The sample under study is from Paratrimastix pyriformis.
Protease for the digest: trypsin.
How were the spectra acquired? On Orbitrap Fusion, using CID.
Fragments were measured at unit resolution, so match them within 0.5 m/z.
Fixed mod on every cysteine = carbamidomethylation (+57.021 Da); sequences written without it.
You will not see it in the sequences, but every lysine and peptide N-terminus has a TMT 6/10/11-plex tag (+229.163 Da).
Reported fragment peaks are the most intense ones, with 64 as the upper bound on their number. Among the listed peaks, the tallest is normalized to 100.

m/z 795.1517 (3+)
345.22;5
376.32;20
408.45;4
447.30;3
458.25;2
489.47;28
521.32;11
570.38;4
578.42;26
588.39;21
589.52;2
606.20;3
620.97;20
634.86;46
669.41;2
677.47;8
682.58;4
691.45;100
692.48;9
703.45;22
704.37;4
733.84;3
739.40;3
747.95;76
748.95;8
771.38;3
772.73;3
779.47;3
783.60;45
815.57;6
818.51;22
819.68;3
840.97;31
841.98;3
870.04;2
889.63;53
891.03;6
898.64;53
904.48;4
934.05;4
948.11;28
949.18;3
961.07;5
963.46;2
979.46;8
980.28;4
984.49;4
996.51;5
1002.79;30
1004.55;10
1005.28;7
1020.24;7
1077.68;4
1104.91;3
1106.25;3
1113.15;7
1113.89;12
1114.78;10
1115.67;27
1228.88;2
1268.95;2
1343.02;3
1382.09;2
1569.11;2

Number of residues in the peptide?
Residues: 15.

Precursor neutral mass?
2382.433 Da, obtained as 3 × (m/z − 1.00728).

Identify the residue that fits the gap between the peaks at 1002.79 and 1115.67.
With a residue mass of 113.08, leucine or isoleucine (L/I) matches the gap of 112.88.

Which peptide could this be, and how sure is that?
DIKPENILIADDVLK - 0.99

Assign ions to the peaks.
[(345.22, "b1"), (376.32, "y1"), (408.45, "b3^2"), (458.25, "b2"), (489.47, "y2"), (521.32, "b5^2"), (570.38, "y3-18"), (578.42, "b6^2"), (588.39, "y3"), (589.52, "y3 M+1"), (634.86, "b7^2"), (682.58, "b8-18^2"), (691.45, "b8^2"), (703.45, "y4"), (704.37, "y4 M+1"), (747.95, "b9^2"), (783.60, "b10^2"), (815.57, "b3"), (818.51, "y5"), (819.68, "y5 M+1"), (840.97, "b11^2"), (889.63, "y6"), (898.64, "b12^2"), (948.11, "b13^2"), (1002.79, "y7"), (1004.55, "b14^2"), (1020.24, "y14^2"), (1115.67, "y8"), (1228.88, "y9"), (1268.95, "b7"), (1343.02, "y10"), (1569.11, "y12")]

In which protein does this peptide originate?
MAPK/MAK/MRK overlapping kinase (PAPYR_1548, A0ABQ8UVT8), residues 128 to 142.

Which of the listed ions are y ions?
y1, y2, y3, y4, y5, y6, y7, y8, y9, y10, y12 and y14.